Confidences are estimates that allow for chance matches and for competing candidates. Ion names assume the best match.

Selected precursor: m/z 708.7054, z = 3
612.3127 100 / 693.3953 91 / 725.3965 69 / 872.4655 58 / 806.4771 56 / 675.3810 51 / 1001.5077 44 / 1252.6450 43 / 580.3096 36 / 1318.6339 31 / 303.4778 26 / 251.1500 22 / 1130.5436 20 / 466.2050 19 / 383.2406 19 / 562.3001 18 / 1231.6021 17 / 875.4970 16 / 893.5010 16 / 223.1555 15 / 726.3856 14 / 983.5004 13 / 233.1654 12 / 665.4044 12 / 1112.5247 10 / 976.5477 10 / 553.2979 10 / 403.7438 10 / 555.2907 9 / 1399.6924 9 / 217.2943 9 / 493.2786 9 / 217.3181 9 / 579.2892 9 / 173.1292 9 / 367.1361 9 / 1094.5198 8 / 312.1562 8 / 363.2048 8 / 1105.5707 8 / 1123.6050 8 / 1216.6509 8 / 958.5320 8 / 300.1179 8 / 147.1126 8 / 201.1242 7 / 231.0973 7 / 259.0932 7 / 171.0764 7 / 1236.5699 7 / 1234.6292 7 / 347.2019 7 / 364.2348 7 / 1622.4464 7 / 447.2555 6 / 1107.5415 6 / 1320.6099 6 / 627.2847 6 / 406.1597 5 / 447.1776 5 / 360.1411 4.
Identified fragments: y6 at 612.3127 | b6 at 693.3953 | y7 at 725.3965 | y8 at 872.4655 | b7 at 806.4771 | b6-H2O at 675.3810 | y9 at 1001.5077 | b11 at 1252.6450 | b5 at 580.3096 | y12 at 1318.6339 | b2 at 251.1500 | y10 at 1130.5436 | y3 at 383.2406 | b10²⁺ at 562.3001 | y11 at 1231.6021 | b8-H2O at 875.4970 | b8 at 893.5010 | a2 at 223.1555 | y9-H2O at 983.5004 | a6 at 665.4044 | y10-H2O at 1112.5247 | b9-H2O at 976.5477 | b10-H2O²⁺ at 553.2979 | b7²⁺ at 403.7438 | y5 at 555.2907 | b4 at 493.2786 | SI-CO internal at 173.1292 | GGDH internal at 367.1361 | y7²⁺ at 363.2048 | b10 at 1123.6050 | y1 at 147.1126 | SI internal at 201.1242 | TE internal at 231.0973 | EE internal at 259.0932 | b11-H2O at 1234.6292 | b6²⁺ at 347.2019 | b3 at 364.2348 | b8²⁺ at 447.2555 | EEF internal at 406.1597 | TEE internal at 360.1411
Candidate sequences:
- HLLESIISTEEFIGGDHVK (0.99)
Theoretical neutral mass: 2123.0899 Da | Precursor mass error: +2.1 ppm | Share of listed intensity explained: 82% | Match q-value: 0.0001 | Neutral mass: 2123.094 Da

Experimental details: Sample organism: Drosophila melanogaster. Cells were separated with a subcellular protein fractionation kit with an adapted MNase step, then digested by iST with SP3. Peptides were run on nanoLC C18 with a 50-min gradient and DDA on a Q Exactive HF or Orbitrap Exploris 480. Recorded for this sample: material: cultured cells; medium: Schneider's Drosophila medium; time: 48 h. The proteins had been digested by trypsin. Instrument: Q Exactive HF; fragmentation: HCD.